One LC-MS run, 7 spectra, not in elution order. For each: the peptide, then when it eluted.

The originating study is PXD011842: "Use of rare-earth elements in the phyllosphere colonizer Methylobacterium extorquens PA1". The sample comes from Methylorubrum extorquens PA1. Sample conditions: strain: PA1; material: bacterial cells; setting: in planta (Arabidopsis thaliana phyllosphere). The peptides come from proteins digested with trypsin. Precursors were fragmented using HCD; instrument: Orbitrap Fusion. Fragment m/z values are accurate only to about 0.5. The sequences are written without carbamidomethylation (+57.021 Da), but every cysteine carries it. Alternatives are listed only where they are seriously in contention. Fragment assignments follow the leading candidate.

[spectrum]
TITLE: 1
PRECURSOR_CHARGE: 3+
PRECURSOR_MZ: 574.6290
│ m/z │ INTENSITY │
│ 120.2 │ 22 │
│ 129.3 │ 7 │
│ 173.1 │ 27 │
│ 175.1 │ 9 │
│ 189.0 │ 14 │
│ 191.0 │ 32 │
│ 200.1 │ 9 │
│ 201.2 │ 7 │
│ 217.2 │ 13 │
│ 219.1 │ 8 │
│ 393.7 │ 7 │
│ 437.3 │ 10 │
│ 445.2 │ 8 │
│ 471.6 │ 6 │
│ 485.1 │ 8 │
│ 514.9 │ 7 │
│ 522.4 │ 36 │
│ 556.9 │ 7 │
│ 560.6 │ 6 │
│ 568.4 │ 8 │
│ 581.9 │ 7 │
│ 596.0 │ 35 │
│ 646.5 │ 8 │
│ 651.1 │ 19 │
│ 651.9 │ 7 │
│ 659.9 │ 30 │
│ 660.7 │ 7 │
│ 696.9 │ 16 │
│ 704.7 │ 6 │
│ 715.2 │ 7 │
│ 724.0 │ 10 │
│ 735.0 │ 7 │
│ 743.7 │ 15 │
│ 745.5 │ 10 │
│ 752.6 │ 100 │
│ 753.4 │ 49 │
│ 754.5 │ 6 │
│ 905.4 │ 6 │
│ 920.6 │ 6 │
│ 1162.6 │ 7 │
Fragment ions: immonium F = 120.2; y1 = 175.1; a2 = 191.0; b2 = 219.1; y6^2 = 393.7; y7^2 = 437.3; y8-H2O^2 or y8-NH3^2 = 485.1; y9^2 = 522.4; b11^2 = 581.9; y10^2 = 596.0; y11-H2O^2 = 651.1; y11^2 = 659.9; y12^2 = 724.0; y13-H2O^2 or y13-NH3^2 = 743.7; y13^2 = 752.6; b11 = 1162.6
Best hit: AFGQQFGLSPEQTRR
Assignment confidence: high
Eluted at 45.0 min

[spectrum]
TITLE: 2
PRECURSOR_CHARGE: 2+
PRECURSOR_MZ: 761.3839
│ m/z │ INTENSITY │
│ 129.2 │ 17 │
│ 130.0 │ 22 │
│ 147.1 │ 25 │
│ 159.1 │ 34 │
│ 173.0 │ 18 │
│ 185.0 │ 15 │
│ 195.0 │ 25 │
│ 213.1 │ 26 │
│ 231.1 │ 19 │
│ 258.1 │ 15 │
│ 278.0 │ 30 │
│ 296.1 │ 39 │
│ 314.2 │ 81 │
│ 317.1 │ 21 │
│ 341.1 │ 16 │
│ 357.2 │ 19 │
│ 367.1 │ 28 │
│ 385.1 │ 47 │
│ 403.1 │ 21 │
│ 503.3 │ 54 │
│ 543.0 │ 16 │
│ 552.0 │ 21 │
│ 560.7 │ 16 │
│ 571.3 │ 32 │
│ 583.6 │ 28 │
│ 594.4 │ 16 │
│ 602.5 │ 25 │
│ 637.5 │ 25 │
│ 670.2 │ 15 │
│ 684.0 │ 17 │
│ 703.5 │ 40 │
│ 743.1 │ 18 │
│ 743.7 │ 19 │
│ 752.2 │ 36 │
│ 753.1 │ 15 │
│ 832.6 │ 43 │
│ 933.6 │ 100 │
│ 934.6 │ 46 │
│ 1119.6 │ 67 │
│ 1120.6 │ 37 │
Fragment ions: y1-H2O = 129.2; y1-NH3 = 130.0; y1 = 147.1; immonium W = 159.1; b2-H2O = 213.1; b2 = 231.1; b3-H2O = 314.2; y3 = 317.1; b4-H2O = 385.1; b4 = 403.1; y4 = 503.3; b5-H2O = 571.3; y5 = 602.5; y11-H2O^2 = 637.5; y6 = 703.5; precursor-H2O^2 = 752.2; y7 = 832.6; y8 = 933.6; y8 13C = 934.6; y9 = 1119.6; y9 13C = 1120.6
Best hit: ETTAWTETVWAVK
Assignment confidence: high
Eluted at 72.0 min

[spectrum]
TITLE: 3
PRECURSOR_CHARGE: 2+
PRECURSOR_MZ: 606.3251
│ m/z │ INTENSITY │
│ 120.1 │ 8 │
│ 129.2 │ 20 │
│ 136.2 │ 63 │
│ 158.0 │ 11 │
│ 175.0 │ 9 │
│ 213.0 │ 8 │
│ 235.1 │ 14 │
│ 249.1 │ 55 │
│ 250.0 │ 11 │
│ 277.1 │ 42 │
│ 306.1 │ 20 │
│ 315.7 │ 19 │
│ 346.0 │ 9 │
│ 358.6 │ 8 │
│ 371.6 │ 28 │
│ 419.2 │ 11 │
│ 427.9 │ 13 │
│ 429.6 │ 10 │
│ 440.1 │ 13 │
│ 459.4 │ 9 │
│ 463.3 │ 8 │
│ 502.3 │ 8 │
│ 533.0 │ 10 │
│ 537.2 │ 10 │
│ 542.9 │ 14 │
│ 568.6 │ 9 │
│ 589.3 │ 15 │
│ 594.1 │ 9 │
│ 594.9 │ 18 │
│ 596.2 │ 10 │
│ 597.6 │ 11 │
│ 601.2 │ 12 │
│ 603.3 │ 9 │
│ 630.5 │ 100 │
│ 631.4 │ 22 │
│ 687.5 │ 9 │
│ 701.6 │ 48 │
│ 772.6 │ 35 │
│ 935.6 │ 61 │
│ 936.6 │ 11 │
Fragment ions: a2 = 249.1; b2 = 277.1; y6^2 = 315.7; y9-H2O^2 = 459.4; precursor-H2O^2 = 597.6; y6 = 630.5; y6 13C = 631.4; y7 = 701.6; y8 = 772.6; y9 = 935.6; b9 = 936.6
Best hit: YLYAAPAVSTR
Assignment confidence: high
Eluted at 45.7 min

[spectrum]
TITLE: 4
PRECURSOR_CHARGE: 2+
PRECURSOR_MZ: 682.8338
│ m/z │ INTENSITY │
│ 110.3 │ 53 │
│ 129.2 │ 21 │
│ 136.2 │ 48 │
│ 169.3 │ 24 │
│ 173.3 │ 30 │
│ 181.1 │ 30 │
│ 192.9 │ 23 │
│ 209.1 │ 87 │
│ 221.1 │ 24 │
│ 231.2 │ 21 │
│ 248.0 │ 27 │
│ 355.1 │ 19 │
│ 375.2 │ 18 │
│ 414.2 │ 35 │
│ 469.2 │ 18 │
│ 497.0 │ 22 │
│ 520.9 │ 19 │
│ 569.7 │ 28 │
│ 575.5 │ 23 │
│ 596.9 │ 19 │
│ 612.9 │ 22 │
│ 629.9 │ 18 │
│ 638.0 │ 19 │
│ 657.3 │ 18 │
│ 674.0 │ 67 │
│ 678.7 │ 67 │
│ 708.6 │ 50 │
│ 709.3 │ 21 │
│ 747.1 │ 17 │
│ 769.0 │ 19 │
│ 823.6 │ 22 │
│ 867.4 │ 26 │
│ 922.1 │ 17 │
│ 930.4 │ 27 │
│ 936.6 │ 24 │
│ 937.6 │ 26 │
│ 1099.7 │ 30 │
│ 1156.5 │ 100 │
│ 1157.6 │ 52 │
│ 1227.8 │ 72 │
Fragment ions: immonium Y = 136.2; a2 = 181.1; b2 = 209.1; b3-H2O = 248.0; y6^2 = 355.1; y3 = 375.2; y8^2 = 469.2; b6 = 657.3; precursor-H2O^2 = 674.0; y6 = 708.6; y7 = 823.6; y8 = 936.6; y9 = 1099.7; y10 = 1156.5; y10 13C = 1157.6; y11 = 1227.8
Best hit: HAGYLDGFELSR
Assignment confidence: high
Eluted at 54.9 min

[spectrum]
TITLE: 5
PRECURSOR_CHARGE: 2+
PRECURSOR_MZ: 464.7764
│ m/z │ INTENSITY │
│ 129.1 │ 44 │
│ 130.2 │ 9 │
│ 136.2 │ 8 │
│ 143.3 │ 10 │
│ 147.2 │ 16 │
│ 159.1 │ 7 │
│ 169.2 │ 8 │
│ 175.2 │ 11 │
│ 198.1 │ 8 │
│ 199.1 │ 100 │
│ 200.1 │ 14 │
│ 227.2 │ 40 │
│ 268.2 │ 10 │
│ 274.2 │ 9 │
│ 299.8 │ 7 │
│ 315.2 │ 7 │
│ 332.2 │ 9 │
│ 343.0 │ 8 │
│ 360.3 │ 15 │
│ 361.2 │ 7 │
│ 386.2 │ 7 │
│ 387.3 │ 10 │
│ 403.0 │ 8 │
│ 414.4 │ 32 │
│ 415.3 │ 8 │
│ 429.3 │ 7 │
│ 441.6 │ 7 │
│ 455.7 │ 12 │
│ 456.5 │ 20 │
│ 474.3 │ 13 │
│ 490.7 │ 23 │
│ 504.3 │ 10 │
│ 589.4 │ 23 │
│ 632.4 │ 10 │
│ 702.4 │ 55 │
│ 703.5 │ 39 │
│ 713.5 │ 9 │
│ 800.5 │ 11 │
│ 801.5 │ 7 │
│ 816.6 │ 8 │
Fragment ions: y1-H2O = 129.1; y1 = 147.2; a2 = 199.1; b2 = 227.2; y3-NH3 = 315.2; y3 = 332.2; y4-NH3 = 386.2; precursor-H2O^2 = 455.7; y5 = 474.3; y6 = 589.4; y7 = 702.4
Best hit: IILDAAQGK
Assignment confidence: high
Eluted at 34.8 min

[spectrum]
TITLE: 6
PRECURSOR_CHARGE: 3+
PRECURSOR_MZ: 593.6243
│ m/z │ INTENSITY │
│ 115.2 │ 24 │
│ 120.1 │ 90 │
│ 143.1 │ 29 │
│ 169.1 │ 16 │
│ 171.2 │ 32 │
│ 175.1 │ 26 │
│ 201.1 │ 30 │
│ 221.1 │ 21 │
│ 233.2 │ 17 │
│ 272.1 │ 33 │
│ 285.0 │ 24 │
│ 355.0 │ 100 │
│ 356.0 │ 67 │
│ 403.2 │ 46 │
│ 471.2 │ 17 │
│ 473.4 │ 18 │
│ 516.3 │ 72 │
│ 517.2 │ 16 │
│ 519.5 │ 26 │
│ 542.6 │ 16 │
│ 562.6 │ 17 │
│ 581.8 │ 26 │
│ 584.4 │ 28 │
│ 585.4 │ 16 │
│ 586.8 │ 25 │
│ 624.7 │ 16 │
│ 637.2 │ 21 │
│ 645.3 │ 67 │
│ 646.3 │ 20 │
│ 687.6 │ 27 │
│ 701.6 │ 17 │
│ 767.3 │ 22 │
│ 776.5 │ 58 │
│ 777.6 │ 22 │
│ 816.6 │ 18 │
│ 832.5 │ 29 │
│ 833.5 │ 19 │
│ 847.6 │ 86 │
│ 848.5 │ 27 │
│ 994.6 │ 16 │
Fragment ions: a2 = 115.2; immonium F = 120.1; b2 = 143.1; y1 = 175.1; y2 = 272.1; y3 = 403.2; b6 = 471.2; y4 = 516.3; y4 13C = 517.2; y5 = 645.3; y5 13C = 646.3; y6 = 776.5; y6 13C = 777.6; y7 = 847.6; y7 13C = 848.5; y8 = 994.6
Best hit: AAAEAGVNTFAMELMPR
Assignment confidence: high
Eluted at 82.0 min

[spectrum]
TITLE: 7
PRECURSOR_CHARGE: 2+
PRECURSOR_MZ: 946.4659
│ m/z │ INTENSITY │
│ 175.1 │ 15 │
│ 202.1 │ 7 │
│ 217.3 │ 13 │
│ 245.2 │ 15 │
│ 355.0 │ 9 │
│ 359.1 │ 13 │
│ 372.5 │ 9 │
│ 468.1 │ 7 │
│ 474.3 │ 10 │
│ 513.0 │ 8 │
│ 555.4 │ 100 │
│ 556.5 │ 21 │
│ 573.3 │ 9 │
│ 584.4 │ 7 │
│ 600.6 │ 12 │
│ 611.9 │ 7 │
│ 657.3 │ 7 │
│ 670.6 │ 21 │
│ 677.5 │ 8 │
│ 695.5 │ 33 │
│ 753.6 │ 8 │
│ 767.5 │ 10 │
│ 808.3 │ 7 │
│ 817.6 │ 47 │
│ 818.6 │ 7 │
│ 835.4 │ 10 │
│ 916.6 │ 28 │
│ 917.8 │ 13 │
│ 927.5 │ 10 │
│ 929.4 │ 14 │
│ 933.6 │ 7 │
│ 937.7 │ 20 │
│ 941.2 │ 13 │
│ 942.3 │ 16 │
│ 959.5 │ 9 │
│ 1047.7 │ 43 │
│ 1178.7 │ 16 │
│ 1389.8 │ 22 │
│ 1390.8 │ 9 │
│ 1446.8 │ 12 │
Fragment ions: y1 = 175.1; a2 = 217.3; b2 = 245.2; y5 = 555.4; y5 13C = 556.5; b7 = 657.3; y6 = 670.6; y13^2 = 695.5; y15^2 = 767.5; y7 = 817.6; y7 13C = 818.6; y8 = 916.6; y8 13C = 917.8; precursor-H2O^2 = 937.7; b10-NH3 = 959.5; y9 = 1047.7; y10 = 1178.7; y13 = 1389.8; y13 13C = 1390.8; y14 = 1446.8
Best hit: MLNSGPGGMMVFDPALVR
Assignment confidence: high
Eluted at 87.9 min